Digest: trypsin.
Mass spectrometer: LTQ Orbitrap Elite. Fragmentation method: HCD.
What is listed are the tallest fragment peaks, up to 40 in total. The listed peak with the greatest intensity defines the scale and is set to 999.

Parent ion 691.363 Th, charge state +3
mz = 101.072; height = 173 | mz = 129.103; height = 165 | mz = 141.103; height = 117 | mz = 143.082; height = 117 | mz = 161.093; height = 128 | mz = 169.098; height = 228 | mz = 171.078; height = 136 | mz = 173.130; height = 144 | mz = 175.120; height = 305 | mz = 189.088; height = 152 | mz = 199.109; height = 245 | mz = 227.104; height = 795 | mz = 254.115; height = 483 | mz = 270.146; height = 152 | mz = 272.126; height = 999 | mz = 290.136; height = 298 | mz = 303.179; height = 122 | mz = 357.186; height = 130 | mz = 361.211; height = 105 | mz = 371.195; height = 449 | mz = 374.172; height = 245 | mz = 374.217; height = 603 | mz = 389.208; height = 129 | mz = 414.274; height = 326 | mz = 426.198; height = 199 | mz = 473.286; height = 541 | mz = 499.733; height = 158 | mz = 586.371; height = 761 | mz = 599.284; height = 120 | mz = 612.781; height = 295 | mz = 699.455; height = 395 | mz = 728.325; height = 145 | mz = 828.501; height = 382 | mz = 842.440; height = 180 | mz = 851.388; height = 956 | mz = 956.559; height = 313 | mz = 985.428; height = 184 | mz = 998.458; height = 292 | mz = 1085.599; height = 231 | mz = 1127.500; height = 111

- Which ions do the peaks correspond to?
  175.120  y1 +R
303.179  y2 +Q
374.217  y3 +A
473.286  y4 +V
586.371  y5 +L
699.455  y6 +I
828.501  y7 +E
956.559  y8 +Q
1085.599  y9 +E
842.440  y15²⁺
189.088  b2 +TS
290.136  b3 +T
389.208  b4 +V
171.078  b2-H2O
272.126  b3-H2O
371.195  b4-H2O
161.093  a2
361.211  a4
141.103  internal PA-CO
169.098  internal PA
270.146  internal PAT
374.172  internal ATSN
599.284  internal PATSNQ
101.072  imm. Q

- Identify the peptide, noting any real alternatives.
  1. TSTVPATSNQEQEILVAQR [firm, 99%]